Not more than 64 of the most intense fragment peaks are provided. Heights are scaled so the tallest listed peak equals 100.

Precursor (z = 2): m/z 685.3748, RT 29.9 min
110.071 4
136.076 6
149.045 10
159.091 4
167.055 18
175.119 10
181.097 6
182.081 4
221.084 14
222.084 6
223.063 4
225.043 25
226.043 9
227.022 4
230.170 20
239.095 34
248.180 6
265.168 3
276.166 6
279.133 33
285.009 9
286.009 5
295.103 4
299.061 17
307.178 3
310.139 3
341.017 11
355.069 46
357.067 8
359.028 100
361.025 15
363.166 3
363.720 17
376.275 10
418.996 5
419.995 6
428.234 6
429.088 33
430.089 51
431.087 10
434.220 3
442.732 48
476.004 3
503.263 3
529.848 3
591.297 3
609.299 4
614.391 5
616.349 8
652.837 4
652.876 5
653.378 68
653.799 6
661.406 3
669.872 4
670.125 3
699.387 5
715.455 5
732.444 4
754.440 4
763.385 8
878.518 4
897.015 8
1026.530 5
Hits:
1. (+229.16)-M(+15.99)DYPLEK(+229.16) 90%
Mods: a TMT 6/10/11-plex tag on the N-terminus, oxidation on M1 and a TMT 6/10/11-plex tag on K7 | Calculated mass: 1368.7365 Da | Mass error: -1.0 ppm | Precursor neutral mass: 1368.735 Da | Residues the ladder does not order: M1-D2, P4-E6
Fragment annotation:
110.071 4 unknown
136.076 6 imm. Y
149.045 10 unknown
159.091 4 unknown
167.055 18 unknown
175.119 10 unknown
181.097 6 unknown
182.081 4 unknown
221.084 14 unknown
222.084 6 unknown
223.063 4 unknown
225.043 25 unknown
226.043 9 unknown
227.022 4 unknown
230.170 20 cleaved tag
239.095 34 unknown
248.180 6 unknown
265.168 3 unknown
276.166 6 unknown
279.133 33 unknown
285.009 9 unknown
286.009 5 unknown
295.103 4 unknown
299.061 17 unknown
307.178 3 unknown
310.139 3 unknown
341.017 11 unknown
355.069 46 unknown
357.067 8 unknown
359.028 100 unknown
361.025 15 unknown
363.166 3 unknown
363.720 17 unknown
376.275 10 y(1)
418.996 5 unknown
419.995 6 unknown
428.234 6 b(2)-CH4SO
429.088 33 unknown
430.089 51 unknown
431.087 10 unknown
434.220 3 unknown
442.732 48 unknown
476.004 3 unknown
503.263 3 unknown
529.848 3 unknown
591.297 3 b(3)-CH4SO
609.299 4 unknown
614.391 5 unknown
616.349 8 unknown
652.837 4 unknown
652.876 5 unknown
653.378 68 prec-CH4SO(2+)
653.799 6 unknown
661.406 3 unknown
669.872 4 unknown
670.125 3 unknown
699.387 5 unknown
715.455 5 y(4)
732.444 4 unknown
754.440 4 unknown
763.385 8 unknown
878.518 4 y(5)
897.015 8 unknown
1026.530 5 unknown

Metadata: Organism: Oceanidesulfovibrio marinus. Sample conditions: run type: fraction series; strain: CS1; material: cells. The proteins were cleaved with trypsin. Fragmentation: HCD; instrument: Q Exactive Plus.